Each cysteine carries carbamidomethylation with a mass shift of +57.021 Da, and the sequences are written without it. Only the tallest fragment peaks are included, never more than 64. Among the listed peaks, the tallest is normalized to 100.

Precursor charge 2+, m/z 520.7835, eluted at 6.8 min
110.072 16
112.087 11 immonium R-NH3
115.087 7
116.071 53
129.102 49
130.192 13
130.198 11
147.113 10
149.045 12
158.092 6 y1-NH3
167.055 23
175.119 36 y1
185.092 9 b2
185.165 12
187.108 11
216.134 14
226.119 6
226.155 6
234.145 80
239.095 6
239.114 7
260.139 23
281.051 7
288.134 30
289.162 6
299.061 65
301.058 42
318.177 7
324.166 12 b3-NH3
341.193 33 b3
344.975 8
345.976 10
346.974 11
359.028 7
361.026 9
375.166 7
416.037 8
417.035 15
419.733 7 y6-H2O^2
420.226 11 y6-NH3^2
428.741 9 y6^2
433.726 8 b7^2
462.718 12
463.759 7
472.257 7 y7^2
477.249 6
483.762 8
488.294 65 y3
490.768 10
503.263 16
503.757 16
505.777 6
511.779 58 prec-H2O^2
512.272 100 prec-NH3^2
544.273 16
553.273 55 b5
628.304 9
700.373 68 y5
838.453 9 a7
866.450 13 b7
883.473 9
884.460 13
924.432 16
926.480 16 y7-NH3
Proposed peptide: PSRPDK[GG]AR (confident, 99%)
Calculated monoisotopic mass: 1039.5523 Da | Matched intensity: 42% | From protein: Ribosomal protein L15 (A0A0F7SEZ5) | Organism: Phaffia rhodozyma | Precursor neutral mass: 1039.552 Da | Residues whose order the peaks leave open: P4-D5, K6-A7

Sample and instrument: In terms of species, the sample is from Phaffia rhodozyma. Recorded for this sample: strain: CBS 6938; genotype: wild type; material: cells; time: 12 h culture; extract: K-ε-GG ubiquitin remnant peptide enrichment. The protease here was trypsin. Precursors were fragmented using HCD; instrument: Q Exactive HF-X.